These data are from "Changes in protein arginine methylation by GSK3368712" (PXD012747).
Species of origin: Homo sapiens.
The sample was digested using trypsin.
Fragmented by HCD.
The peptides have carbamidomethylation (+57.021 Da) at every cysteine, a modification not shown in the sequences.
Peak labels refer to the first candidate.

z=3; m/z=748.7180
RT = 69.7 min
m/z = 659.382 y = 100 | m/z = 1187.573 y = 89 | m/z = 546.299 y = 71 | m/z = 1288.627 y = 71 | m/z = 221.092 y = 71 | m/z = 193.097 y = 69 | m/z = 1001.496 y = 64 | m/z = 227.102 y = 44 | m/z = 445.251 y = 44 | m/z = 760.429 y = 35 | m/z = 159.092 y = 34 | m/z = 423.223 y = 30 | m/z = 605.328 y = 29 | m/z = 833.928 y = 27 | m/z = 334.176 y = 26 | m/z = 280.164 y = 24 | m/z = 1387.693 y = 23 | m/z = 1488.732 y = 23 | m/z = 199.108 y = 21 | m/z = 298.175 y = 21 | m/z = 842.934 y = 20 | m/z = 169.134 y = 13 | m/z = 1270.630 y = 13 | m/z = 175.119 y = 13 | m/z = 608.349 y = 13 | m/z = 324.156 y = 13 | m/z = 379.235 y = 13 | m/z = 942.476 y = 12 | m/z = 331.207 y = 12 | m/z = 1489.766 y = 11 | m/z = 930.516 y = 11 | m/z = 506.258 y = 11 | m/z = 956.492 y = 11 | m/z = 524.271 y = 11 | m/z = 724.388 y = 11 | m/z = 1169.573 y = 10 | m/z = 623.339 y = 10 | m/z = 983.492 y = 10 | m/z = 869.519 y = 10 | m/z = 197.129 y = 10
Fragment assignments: y1 = 175.12 | y3 = 331.21 | y4 = 445.25 | y5 = 546.30 | y6 = 659.38 | y7 = 760.43 | y10 = 1001.50 | y11 = 1187.57 | y12 = 1288.63 | y13 = 1387.69 | y14 = 1488.73 | y16^2+ = 842.93 | b2 = 221.09 | b3 = 334.18 | b9 = 956.49 | y10-H2O = 983.49 | y11-H2O = 1169.57 | y12-H2O = 1270.63 | y16-H2O^2+ = 833.93 | a2 = 193.10 | int. PV-CO = 169.13 | int. PV = 197.13 | int. PE-CO = 199.11 | int. PE = 227.10 | int. PVT-H2O = 280.16 | int. PVT = 298.18 | int. PEP = 324.16 | int. PEPV = 423.22 | int. PEPVT = 524.27 | int. PEPVTV = 623.34 | immonium W = 159.09
Match: GYLPEPVTVTWN[Ammonia-loss]SGTLTNGVR (0.70); or other (0.30)
Precursor neutral mass: 2243.132 Da